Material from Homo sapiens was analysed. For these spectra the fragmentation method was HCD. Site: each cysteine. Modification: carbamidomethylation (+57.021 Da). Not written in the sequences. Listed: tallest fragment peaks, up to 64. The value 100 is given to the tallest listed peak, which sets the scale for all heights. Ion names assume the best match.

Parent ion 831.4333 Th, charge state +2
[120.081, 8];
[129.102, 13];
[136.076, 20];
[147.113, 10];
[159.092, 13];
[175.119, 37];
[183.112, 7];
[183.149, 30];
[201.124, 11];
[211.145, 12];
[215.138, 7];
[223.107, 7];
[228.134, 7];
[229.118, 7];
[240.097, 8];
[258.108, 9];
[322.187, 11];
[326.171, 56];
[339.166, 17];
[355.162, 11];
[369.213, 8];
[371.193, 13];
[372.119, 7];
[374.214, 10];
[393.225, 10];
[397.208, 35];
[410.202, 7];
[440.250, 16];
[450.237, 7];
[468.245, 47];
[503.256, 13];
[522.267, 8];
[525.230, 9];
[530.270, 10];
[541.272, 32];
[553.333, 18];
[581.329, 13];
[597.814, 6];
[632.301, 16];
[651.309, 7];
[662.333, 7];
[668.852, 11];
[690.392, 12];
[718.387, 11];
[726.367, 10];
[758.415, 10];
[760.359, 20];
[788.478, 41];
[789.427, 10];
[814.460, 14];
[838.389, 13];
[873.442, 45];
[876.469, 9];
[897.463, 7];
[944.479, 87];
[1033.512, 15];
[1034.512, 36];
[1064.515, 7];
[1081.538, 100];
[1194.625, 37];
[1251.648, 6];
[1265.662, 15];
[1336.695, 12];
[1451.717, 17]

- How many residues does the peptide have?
  15 residues in total.

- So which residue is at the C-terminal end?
  Residue: arginine (R).

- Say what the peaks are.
  175.119 is y_1, 374.214 is y_3, 503.256 is y_4, 632.301 is y_5, 760.359 is y_6, 873.442 is y_7, 944.479 is y_8, 1081.538 is y_9, 541.272 is y_9²⁺, 1194.625 is y_10, 597.814 is y_10²⁺, 1265.662 is y_11, 1336.695 is y_12, 668.852 is y_12²⁺, 1451.717 is y_13, 726.367 is y_13²⁺, 211.145 is b_2, 326.171 is b_3, 397.208 is b_4, 468.245 is b_5, 581.329 is b_6, 718.387 is b_7, 789.427 is b_8, 1064.515 is y_9-NH3, 450.237 is b_5-H2O, 183.149 is a_2, 369.213 is a_4, 440.250 is a_5, 553.333 is a_6, 690.392 is a_7, 201.124 is internal LD-CO, 229.118 is internal LD, 240.097 is internal QE-H2O, 258.108 is internal QE, 322.187 is internal ALH, 371.193 is internal LQE, 393.225 is internal AALH

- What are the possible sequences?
  PLDAALHALQEEQAR
Confidence: very high

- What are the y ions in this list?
  y1, y3, y4, y5, y6, y7, y8, y9, y10, y11, y12 and y13.

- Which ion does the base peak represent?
  The peak at m/z 1081.538 is assigned to y_9, which represents the last 9 residues (HALQEEQAR), charge 1+.

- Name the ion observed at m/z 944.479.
  The signal at m/z 944.479 corresponds to y_8, namely the last 8 residues (ALQEEQAR), charge 1+.